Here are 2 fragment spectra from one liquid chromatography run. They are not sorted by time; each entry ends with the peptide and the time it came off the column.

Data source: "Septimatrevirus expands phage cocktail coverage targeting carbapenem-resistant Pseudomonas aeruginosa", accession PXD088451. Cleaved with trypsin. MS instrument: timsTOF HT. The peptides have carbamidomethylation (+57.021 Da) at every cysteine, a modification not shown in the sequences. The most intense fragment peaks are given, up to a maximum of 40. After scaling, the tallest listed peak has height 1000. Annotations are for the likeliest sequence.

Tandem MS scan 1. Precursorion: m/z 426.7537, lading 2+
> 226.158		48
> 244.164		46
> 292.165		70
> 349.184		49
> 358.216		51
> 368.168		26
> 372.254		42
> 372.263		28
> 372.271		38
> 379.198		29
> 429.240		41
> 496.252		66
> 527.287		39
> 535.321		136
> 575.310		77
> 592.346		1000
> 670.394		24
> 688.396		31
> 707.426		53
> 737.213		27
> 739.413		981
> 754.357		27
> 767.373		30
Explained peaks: y2 +PK (244.16), y3 +K (372.26), y4 +Y (535.32), y5 +G (592.35), y6 +F (739.41), y5-NH3 (575.31), internal YK (292.17), internal GYK (349.18), internal FGYK (496.25)
Best match: LFGYKPK
Conf.: 99%
tR = 40.3 min

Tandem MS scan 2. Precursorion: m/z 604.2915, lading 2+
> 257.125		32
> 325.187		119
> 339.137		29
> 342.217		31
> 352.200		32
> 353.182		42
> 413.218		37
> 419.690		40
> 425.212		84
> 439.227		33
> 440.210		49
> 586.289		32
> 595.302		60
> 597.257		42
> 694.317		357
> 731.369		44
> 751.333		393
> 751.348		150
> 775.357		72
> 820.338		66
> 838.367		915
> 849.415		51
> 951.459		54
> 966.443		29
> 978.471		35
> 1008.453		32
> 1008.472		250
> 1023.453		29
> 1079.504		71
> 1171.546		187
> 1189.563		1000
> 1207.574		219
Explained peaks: y3 +YSR (425.21), y5 +GD (597.26), y6 +P (694.32), y7 +G (751.33), y8 +S (838.37), y8^2 (419.69), y9 +I (951.46), y10 +G (1008.47), y11 +A (1079.50), b3 +QAG (257.13), b4-H2O (352.20), b4-NH3 (353.18), b5-H2O (439.23), b5-NH3 (440.21), precursor (1207.57)
Best match: QAGISGPGDYSR
Conf.: 99%
tR = 35.2 min